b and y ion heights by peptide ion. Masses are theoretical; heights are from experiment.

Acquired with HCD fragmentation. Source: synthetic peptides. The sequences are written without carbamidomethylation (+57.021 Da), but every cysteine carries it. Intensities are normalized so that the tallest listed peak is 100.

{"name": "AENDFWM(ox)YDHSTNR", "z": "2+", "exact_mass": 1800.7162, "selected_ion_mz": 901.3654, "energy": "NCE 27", "x": [892.391, 614.300, 1039.426, 477.242, 729.327, 1225.505, 801.326, 686.791, 430.157, 201.087, 175.119, 763.305, 577.225, 390.210, 744.304, 315.130, 613.256, 289.162, 1325.489, 865.847, 520.217, 910.340, 1372.574, 1412.521], "y": [100, 64, 49, 41, 40, 39, 39, 39, 33, 26, 16, 16, 15, 13, 10, 10, 10, 9, 8, 8, 6, 6, 6, 5], "assignment": ["y7", "y5", "y8", "y4", "y6", "y9", "y12++", "y10++", "b4", "b2", "y1", "b6", "b5", "y3", "y11++", "b3", "y9++", "y2", "b10", "y13++", "y8++", "b7", "y10", "b11"]}

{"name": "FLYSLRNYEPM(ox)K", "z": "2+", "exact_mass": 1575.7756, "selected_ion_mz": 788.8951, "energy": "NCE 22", "x": [391.201, 1186.589, 658.819, 520.244, 1153.567, 261.160, 147.113, 715.842, 642.325, 1066.535, 1316.630, 1430.677, 294.148, 797.350, 953.451, 577.287, 715.361, 424.223], "y": [100, 89, 16, 7, 7, 6, 6, 6, 6, 5, 5, 5, 4, 4, 3, 3, 2, 2], "assignment": ["y3", "b9", "y10++", "y4", "y9", "b2", "y1", "b11++", "b10++", "y8", "y10", "b11", "y2", "y6", "y7", "y9++", "y11++", "b3"]}

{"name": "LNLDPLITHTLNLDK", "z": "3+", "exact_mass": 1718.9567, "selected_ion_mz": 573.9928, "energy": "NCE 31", "x": [632.867, 228.134, 941.505, 690.380, 1054.589, 840.457, 703.398, 746.922, 527.798, 262.140, 1264.726, 147.113, 584.340, 489.267, 602.351, 803.944, 471.256, 1118.620, 420.732, 375.224, 341.218, 1167.673, 456.245, 559.814, 1379.753, 666.382, 553.298, 352.203, 787.433, 1231.704, 729.919, 616.356], "y": [100, 57, 27, 17, 13, 12, 10, 10, 9, 9, 8, 8, 7, 5, 5, 5, 5, 5, 4, 4, 3, 3, 3, 3, 2, 2, 1, 1, 1, 1, 1, 1], "assignment": ["y11++", "b2", "y8", "y12++", "y9", "y7", "y6", "y13++", "y9++", "y2", "y11", "y1", "y10++", "y4", "y5", "y14++", "y8++", "b10", "y7++", "y3", "b3", "y10", "b4", "b10++", "y12", "b6", "b5", "y6++", "b14++", "b11", "b13++", "b11++"]}

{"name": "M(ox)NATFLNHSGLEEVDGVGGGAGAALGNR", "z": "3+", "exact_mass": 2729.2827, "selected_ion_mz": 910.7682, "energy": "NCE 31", "x": [900.465, 1056.554, 843.443, 1171.581, 658.363, 262.086, 333.123, 786.422, 530.305, 730.827, 175.119, 346.183, 729.400, 866.386, 1202.562, 1270.650, 666.306, 459.267], "y": [100, 24, 23, 21, 18, 14, 13, 12, 10, 9, 9, 5, 5, 4, 4, 4, 3, 3], "assignment": ["y11", "y13", "y10", "y14", "y7", "b2", "b3", "y9", "y5", "b13++", "y1", "y3", "y8", "b16++", "b11", "y15", "b12++", "y4"]}

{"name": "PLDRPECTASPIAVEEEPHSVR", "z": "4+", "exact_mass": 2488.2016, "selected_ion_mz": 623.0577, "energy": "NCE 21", "x": [681.854, 564.261, 454.905, 725.370, 704.848, 760.362, 595.331, 520.745, 298.169, 669.330, 483.916, 576.786, 541.267, 541.278, 485.227, 754.382, 633.328, 853.416, 982.459, 612.788, 1127.515, 798.057, 724.374, 818.904, 211.144, 1040.483, 760.889, 434.703, 491.733, 427.212, 175.119, 361.219, 362.690, 1152.564, 947.946, 1082.526, 811.413, 1081.527, 594.621], "y": [100, 71, 59, 53, 53, 49, 45, 44, 25, 24, 23, 21, 19, 19, 18, 18, 18, 17, 16, 15, 15, 14, 14, 13, 11, 11, 10, 10, 9, 8, 6, 6, 6, 6, 6, 5, 5, 4, 4], "assignment": ["y12++", "b10++", "y12+++", "y13++", "b13++", "y20+++", "y5", "b9++", "y5++", "b12++", "y13+++", "y10++", "y9++", "y15+++", "b8++", "b14++", "y11++", "y7", "y8", "b11++", "b10", "y21+++", "y6", "b15++", "b2", "b9", "y14++", "b7++", "y8++", "y7++", "y1", "y3", "y6++", "y10", "b17++", "y19++", "y15++", "y9", "y16+++"]}

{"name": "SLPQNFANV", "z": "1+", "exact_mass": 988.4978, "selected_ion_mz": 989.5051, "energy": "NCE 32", "x": [789.389, 687.346, 232.129, 564.278, 303.166, 540.278, 758.383, 426.235, 692.336, 201.123, 450.235, 298.176, 872.426, 902.473], "y": [100, 11, 9, 8, 7, 6, 4, 3, 3, 3, 2, 2, 2, 1], "assignment": ["y7", "b6", "y2", "y5", "y3", "b5", "b7", "b4", "y6", "b2", "y4", "b3", "b8", "y8"]}

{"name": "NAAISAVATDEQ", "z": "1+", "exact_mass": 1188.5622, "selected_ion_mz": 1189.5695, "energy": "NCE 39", "x": [257.124, 186.087, 147.076, 370.208, 528.278, 457.241, 276.119, 391.146, 627.346, 492.194], "y": [100, 77, 13, 13, 6, 4, 3, 2, 2, 1], "assignment": ["b3", "b2", "y1", "b4", "b6", "b5", "y2", "y3", "b7", "y4"]}

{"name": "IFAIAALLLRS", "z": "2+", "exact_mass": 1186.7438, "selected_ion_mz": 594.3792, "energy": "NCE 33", "x": [743.477, 927.599, 261.160, 332.197, 672.440, 856.561, 601.403, 488.319, 1074.667, 375.235, 587.355, 106.050, 700.439, 445.281], "y": [100, 93, 89, 72, 52, 42, 22, 20, 18, 15, 10, 9, 5, 4], "assignment": ["y7", "y9", "b2", "b3", "y6", "y8", "y5", "y4", "y10", "y3", "b6", "y1", "b7", "b4"]}

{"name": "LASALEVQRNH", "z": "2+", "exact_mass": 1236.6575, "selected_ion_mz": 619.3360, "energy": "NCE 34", "x": [782.390, 156.077, 653.348, 895.474, 1053.544, 554.279, 185.128, 272.160, 527.275, 343.198, 966.512, 448.241, 562.794, 426.221, 1082.595, 1124.581, 483.759, 270.120, 391.699, 585.324, 456.282, 968.552, 327.178], "y": [100, 81, 68, 64, 62, 56, 56, 40, 40, 36, 26, 20, 19, 19, 18, 15, 15, 11, 8, 7, 6, 4, 4], "assignment": ["y6", "y1", "y5", "y7", "y9", "y4", "b2", "b3", "y9++", "b4", "y8", "y7++", "y10++", "y3", "b10", "y10", "y8++", "y2", "y6++", "b6", "b5", "b9", "y5++"]}

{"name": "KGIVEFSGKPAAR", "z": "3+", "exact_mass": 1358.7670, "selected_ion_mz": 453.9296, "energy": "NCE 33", "x": [414.246, 207.627, 186.124, 686.394, 417.235, 599.362, 616.343, 531.291, 175.119, 317.193, 833.463, 481.756, 527.319, 962.505, 398.276, 343.701, 299.208, 542.341, 818.441, 674.387, 246.156, 587.833, 271.674, 761.419, 1061.574, 522.298, 946.536, 300.185, 264.163, 381.213], "y": [100, 22, 19, 12, 11, 11, 11, 10, 10, 9, 7, 7, 7, 6, 6, 5, 3, 3, 3, 3, 2, 2, 2, 2, 2, 1, 1, 1, 1, 1], "assignment": ["y4", "y4++", "b2", "y7", "y8++", "y6", "y12++", "y10++", "y1", "y3", "y8", "y9++", "b5", "y9", "b4", "y7++", "b3", "y5", "b8", "b6", "y2", "y11++", "y5++", "b7", "y10", "b10++", "b9", "y6++", "b5++", "b7++"]}

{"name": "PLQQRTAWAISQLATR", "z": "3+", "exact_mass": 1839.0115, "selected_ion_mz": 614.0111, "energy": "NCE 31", "x": [675.378, 815.445, 526.785, 211.144, 788.462, 871.987, 523.293, 460.288, 491.267, 1052.564, 859.500, 588.346, 175.119, 751.415, 795.447, 347.204, 398.227, 1045.579, 583.327, 981.526, 724.410, 626.844, 339.203, 1165.648, 362.709, 276.167, 338.193, 394.735], "y": [100, 92, 68, 55, 44, 43, 32, 32, 29, 27, 24, 23, 20, 19, 19, 16, 15, 15, 14, 12, 10, 7, 7, 6, 6, 5, 4, 3], "assignment": ["y6", "y14++", "b9++", "b2", "y7", "y15++", "y9++", "y4", "b8++", "b9", "y8", "y5", "y1", "y13++", "b7", "y3", "b7++", "y9", "b10++", "b8", "b6", "b11++", "b3", "b10", "b6++", "y2", "y6++", "y7++"]}

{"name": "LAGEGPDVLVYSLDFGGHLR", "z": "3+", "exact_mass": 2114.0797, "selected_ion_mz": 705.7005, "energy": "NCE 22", "x": [965.987, 872.954, 185.128, 1001.505, 1001.516, 844.444, 371.193, 242.150, 801.400, 937.476, 428.214, 1164.580, 686.373, 539.305, 632.328, 343.690, 688.870, 1263.648, 852.446, 175.119], "y": [100, 60, 39, 38, 38, 24, 15, 10, 9, 8, 5, 5, 5, 5, 4, 4, 4, 3, 3, 3], "assignment": ["y18++", "y16++", "b2", "y19++", "y9", "y15++", "b4", "b3", "y7", "y17++", "b5", "y10", "y6", "y5", "y11++", "y6++", "y12++", "y11", "b9", "y1"]}

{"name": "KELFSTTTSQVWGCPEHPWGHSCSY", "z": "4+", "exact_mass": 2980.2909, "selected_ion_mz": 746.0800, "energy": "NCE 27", "x": [880.341, 787.301, 929.875, 1123.563, 993.388, 1222.631, 678.775, 758.790, 995.504, 518.297, 807.425, 908.472, 611.819, 587.230, 1356.543, 704.859, 371.229, 653.235, 516.176, 605.329], "y": [100, 55, 29, 19, 17, 14, 13, 10, 9, 9, 8, 7, 7, 7, 6, 3, 3, 2, 2, 2], "assignment": ["y14++", "y13++", "y15++", "b10", "y8", "b11", "y11++", "y12++", "b9", "b4", "b7", "b8", "b11++", "y14+++", "y11", "b12++", "b3", "y5", "y4", "b5"]}